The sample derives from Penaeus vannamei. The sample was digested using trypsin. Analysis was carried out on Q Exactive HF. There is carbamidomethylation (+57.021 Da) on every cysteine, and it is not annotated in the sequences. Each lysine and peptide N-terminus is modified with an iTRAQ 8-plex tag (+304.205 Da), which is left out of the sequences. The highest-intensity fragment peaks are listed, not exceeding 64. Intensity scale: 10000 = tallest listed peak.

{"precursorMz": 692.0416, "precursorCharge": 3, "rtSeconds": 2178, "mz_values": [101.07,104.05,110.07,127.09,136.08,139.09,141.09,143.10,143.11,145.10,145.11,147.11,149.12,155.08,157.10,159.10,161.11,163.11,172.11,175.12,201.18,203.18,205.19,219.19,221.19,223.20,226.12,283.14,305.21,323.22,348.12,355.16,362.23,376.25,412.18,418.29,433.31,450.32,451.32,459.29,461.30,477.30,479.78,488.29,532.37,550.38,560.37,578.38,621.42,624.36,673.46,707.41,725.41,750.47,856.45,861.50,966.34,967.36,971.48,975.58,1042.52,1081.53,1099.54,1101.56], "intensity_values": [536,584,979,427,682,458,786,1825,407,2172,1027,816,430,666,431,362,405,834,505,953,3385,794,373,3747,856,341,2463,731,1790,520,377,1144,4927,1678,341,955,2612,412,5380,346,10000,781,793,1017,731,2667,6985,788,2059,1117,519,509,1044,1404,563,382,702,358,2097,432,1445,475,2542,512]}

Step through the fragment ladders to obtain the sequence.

A neutral mass of 2073.103 Da follows from the precursor at m/z 692.0416 with charge 3+.

y series read C-terminus first; origin at water plus a proton (19.018):
y1 451.32: +432.30 = K(+304.21)
y2 550.38: +99.06 = V
y3 621.42: +71.04 = A
y4 750.47: +129.05 = E
y6 975.58: +225.11 = a gap that could be P + Q
Gap from the last y ion to MH+: 1098.53 = a gap of unknown composition

With a proton (1.007) as the starting point, the b ladder from the N-terminus reads:
b1 376.25: +375.24 = A with the terminal +304.21
b2 477.30: +101.05 = T
b3 624.36: +147.06 = F
b4 725.41: +101.05 = T
b5 856.45: +131.04 = M
b6 971.48: +115.03 = D
b7 1042.52: +71.04 = A
b8 1099.54: +57.02 = G

Result: ATFTMDAG[gap 225.11]EAVK, incomplete where a mass is shown.

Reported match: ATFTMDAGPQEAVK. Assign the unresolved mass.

225.11 = PQ (calculated 225.111)
Total: 2073.103 Da calculated, 2073.103 Da from the precursor.

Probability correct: 99%
Peak labels: 101.07 immonium Q, 104.05 immonium M, 226.12 int. AGP, 283.14 int. GPQ, 305.21 tag ion, 348.12 int. TMD, 355.16 int. PQE, 376.25 b1, 412.18 int. GPQE, 433.31 y1-H2O, 451.32 y1, 459.29 b2-H2O, 477.30 b2, 479.78 y6-NH3 2+, 488.29 y6 2+, 532.37 y2-H2O, 550.38 y2, 621.42 y3, 624.36 b3, 707.41 b4-H2O, 725.41 b4, 750.47 y4, 856.45 b5, 861.50 y5-NH3, 971.48 b6, 975.58 y6, 1042.52 b7, 1081.53 b8-H2O, 1099.54 b8